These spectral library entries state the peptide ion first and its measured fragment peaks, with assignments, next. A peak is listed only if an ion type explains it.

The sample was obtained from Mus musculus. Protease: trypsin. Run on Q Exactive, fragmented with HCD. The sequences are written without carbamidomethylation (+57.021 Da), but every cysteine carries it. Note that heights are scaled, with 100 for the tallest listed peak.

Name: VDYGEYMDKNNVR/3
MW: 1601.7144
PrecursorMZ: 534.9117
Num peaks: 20
136.075 100 imm. Y
175.118 31 y1
187.107 29 a2
215.102 20 b2
221.091 12 internal YG
251.102 28 internal DY-CO
279.097 18 internal DY
336.117 14 internal DYG
350.133 26 internal YGE
465.159 9 internal DYGE
502.271 15 y4
520.251 19 y8++
613.284 19 y10++
630.364 35 y5
694.815 23 y11++
728.363 12 y6-NH3
745.393 37 y6
876.433 39 y7
1039.492 15 y8
1225.563 13 y10
Confidence: 0.99

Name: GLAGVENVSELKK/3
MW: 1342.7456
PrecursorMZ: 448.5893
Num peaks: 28
102.055 5 imm. E
129.065 3 internal AG
129.102 40 y1-H2O
130.086 7 y1-NH3
143.118 100 a2
147.112 8 y1
157.097 8 internal GV
171.112 28 b2
201.123 5 internal VE-CO
217.081 3 internal SE
226.082 3 internal EN-H2O
228.134 9 internal AGV
229.118 4 internal VE
242.186 6 internal LK
244.092 4 internal EN
275.207 10 y2
388.291 8 y3
464.759 6 y8-H2O++
473.762 5 y8++
551.809 6 y10++
587.326 6 y11++
604.366 24 y5
703.433 7 y6
800.452 4 y7-NH3
817.477 18 y7
928.508 5 y8-H2O
929.498 4 y8-NH3
946.519 19 y8
Confidence: 0.99

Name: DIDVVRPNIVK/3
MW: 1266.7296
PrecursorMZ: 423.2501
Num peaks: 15
88.039 4 a1
129.102 13 y1-H2O
130.086 17 y1-NH3
147.112 21 y1
187.107 13 internal DV-CO
201.123 100 a2
215.102 4 internal DV
229.117 5 b2
246.180 7 y2
413.267 3 y7++
462.801 5 y8++
467.272 4 internal VRPN
470.270 3 internal DVVR
520.317 15 y9++
825.530 3 y7
Confidence: 0.99

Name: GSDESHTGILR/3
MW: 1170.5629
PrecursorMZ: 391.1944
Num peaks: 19
84.045 30 imm. E-H2O
86.097 87 imm. L/I
88.040 16 imm. D
110.071 100 imm. H
117.066 67 a2
127.050 18 b2-H2O
145.060 32 b2
175.118 60 y1
217.082 28 internal ES
225.097 28 internal SH
245.076 19 internal DE
288.202 33 y2
339.705 36 y6-H2O++
348.710 20 y6++
383.222 27 y7-H2O++
458.307 65 y4
559.355 80 y5
696.412 27 y6
783.447 21 y7
Confidence: 0.99